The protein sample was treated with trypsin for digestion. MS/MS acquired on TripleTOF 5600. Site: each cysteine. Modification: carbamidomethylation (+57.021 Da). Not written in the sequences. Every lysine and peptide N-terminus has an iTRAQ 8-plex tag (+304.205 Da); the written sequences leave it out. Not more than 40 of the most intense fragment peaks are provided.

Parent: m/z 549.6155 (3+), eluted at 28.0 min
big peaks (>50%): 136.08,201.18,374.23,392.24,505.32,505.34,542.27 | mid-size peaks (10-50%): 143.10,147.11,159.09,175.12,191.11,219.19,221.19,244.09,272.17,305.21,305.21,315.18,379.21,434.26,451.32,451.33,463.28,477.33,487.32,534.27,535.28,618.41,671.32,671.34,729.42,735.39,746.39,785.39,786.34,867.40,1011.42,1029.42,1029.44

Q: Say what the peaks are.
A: b1 at 392.24, b2 at 505.32, y4 at 542.27, Y immonium at 136.08, y1 at 175.12, b2-H2O at 487.32, y3 at 379.21, y6 at 786.34, y5 at 671.32, a2 at 477.33, whole tag at 305.21, y8 at 1029.42, b3 at 618.41, y8-H2O at 1011.42, internal NE at 244.09

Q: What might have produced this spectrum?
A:
1) SLLNEDEYGFR (0.99)

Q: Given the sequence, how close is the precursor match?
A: Using the theoretical m/z of 549.6158, one obtains an error of -0.5 ppm.